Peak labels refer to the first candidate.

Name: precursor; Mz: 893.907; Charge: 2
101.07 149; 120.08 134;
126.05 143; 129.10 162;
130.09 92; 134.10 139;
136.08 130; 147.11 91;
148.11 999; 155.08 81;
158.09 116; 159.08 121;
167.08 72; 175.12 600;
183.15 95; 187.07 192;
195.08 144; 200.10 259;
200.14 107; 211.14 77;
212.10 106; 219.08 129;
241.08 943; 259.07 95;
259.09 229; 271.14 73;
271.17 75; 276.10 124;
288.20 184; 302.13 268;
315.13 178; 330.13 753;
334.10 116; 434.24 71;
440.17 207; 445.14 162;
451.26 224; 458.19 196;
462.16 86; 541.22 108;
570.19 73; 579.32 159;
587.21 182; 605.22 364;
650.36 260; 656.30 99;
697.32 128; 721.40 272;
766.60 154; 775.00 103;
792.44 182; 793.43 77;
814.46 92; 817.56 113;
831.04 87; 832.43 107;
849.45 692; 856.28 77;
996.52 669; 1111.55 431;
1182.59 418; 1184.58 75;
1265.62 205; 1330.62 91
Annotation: 175.12 (y1) | 288.20 (y2) | 451.26 (y3) | 579.32 (y4) | 650.36 (y5) | 721.40 (y6) | 792.44 (y7) | 849.45 (y8) | 996.52 (y9) | 1111.55 (y10) | 1182.59 (y11) | 259.09 (b2) | 330.13 (b3) | 458.19 (b4) | 605.22 (b5) | 158.09 (y1-NH3) | 271.17 (y2-NH3) | 434.24 (y3-NH3) | 832.43 (y8-NH3) | 1265.62 (y12-CH4SO) | 241.08 (b2-H2O) | 440.17 (b4-H2O) | 541.22 (b5-CH4SO) | 587.21 (b5-H2O) | 302.13 (a3) | 159.08 (int. DA-CO) | 187.07 (int. DA) | 200.10 (int. AQ) | 219.08 (int. M(ox)A) | 271.14 (int. AAQ) | 276.10 (int. QM(ox)) | 315.13 (int. DAQ) | 334.10 (int. M(ox)AD) | 101.07 (imm. Q) | 120.08 (imm. F) | 136.08 (imm. Y)
Proposed peptide: (ac)-TDAQM(ox)ADFGAAAQYLR
Estimated confidence: 0.99
Modified residues: acetylation on the N-terminus and oxidation on M5
Molecular formula: C76H115N21O27S
Monoisotopic mass: 1785.7992 Da
Bond coverage: 14 of 15
Protein's organism: Mus musculus
Precursor neutral mass: 1785.799 Da
Order taken from the database: T1-D2

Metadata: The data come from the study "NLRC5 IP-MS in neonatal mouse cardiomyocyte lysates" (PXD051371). The sample under study is from Mus musculus. Proteins were proteolysed with trypsin. How were the spectra acquired? On Q Exactive HF, using HCD.